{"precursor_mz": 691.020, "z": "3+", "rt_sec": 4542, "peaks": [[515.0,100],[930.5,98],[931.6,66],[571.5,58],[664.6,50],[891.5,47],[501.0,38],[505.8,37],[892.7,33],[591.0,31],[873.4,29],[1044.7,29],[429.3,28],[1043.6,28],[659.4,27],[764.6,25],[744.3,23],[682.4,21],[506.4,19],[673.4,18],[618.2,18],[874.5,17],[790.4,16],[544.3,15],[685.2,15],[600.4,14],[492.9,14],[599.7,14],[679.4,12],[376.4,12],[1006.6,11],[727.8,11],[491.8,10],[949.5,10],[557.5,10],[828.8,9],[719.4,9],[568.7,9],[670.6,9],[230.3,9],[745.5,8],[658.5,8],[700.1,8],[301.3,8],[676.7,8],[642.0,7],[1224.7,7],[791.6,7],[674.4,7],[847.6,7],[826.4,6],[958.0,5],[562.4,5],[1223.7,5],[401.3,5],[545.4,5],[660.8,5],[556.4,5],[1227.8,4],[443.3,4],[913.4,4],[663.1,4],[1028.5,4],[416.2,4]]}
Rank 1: [TMT6plex]-VC[Carbamidomethyl]ETATHLGEAEQQLR
Conf.: near certain, 99%
Could also be: -
PTMs: a TMT 6/10/11-plex tag on the N-terminus and carbamidomethylation on C2; Molecular formula: C83[13C]4H144N25[15N]O30S; Matched intensity: 64%; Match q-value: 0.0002; Observed mass: 2070.038 Da; Residues whose order the peaks leave open: V1-E3, Q14-L15
Assigned peaks: 301.3 (a1+); 416.2 (y3+); 515.0 (b7++); 544.3 (y4+); 545.4 (y4+ M+1); 562.4 (b8-H2O++); 571.5 (b8++); 591.0 (y10++); 599.7 (b9++); 618.2 (b3+); 664.6 (b10++); 673.4 (y5+); 674.4 (y5+ M+1); 685.2 (precursor-H2O+++); 700.1 (b11++); 719.4 (b4+); 727.8 (y13++); 744.3 (y6+); 745.5 (y6+ M+1); 764.6 (b12++); 790.4 (b5+); 791.6 (b5+ M+1); 828.8 (b13++); 873.4 (y7+); 874.5 (y7+ M+1); 891.5 (b6+); 913.4 (y8-NH3+); 930.5 (y8+); 931.6 (y8+ M+1); 949.5 (b15++); 1028.5 (b7+); 1043.6 (y9+)

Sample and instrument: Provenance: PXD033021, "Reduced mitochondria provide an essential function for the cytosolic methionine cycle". Sampled organism(s): Paratrimastix pyriformis. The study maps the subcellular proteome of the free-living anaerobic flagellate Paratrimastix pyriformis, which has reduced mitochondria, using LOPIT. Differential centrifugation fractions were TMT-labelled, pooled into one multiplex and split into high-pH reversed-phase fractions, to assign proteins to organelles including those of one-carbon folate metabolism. Experimental condition: material: cells; tmt channels: differential centrifugation subcellular fractions (LOPIT). Proteins were proteolysed with trypsin. Note that the data were acquired on Orbitrap Fusion with CID fragmentation. MS2 resolution: low (0.5 m/z tolerance).